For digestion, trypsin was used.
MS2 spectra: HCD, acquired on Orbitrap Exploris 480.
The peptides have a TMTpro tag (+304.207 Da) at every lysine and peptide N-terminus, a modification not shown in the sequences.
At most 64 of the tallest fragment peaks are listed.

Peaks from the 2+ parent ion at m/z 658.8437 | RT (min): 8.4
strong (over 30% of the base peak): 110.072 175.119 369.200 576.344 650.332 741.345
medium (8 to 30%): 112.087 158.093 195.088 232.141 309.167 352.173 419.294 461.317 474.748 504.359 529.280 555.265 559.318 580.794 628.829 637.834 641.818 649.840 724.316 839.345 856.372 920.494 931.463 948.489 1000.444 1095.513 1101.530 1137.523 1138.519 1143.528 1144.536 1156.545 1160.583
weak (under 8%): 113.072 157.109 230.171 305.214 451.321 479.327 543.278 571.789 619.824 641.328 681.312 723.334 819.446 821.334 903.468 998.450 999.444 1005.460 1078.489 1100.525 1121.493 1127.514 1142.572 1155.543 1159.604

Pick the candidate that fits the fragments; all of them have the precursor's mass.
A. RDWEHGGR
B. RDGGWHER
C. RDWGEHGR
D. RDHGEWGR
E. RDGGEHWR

The peptide is RDWGEHGR (C). b and y ions with a match: 10 for A, 7 for B, 14 for C, 9 for D and 7 for E.

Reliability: almost certain, 99%
Fragment assignments:
  110.07 imm. H
  112.09 imm. R-NH3
  157.11 y1-H2O
  158.09 y1-NH3
  175.12 y1
  195.09 internal HG
  232.14 y2
  305.21 intact tag
  352.17 y3-NH3
  369.20 y3
  461.32 b1
  474.75 b5++
  543.28 b6++
  555.27 y5
  559.32 b2-NH3
  571.79 b7++
  576.34 b2
  649.84 precursor-H2O++
  650.33 precursor-NH3++
  723.33 y6-H2O
  724.32 y6-NH3
  741.35 y6
  819.45 b4
  839.35 y7-NH3
  856.37 y7
  920.49 a5
  931.46 b5-NH3
  948.49 b5
  1142.57 b7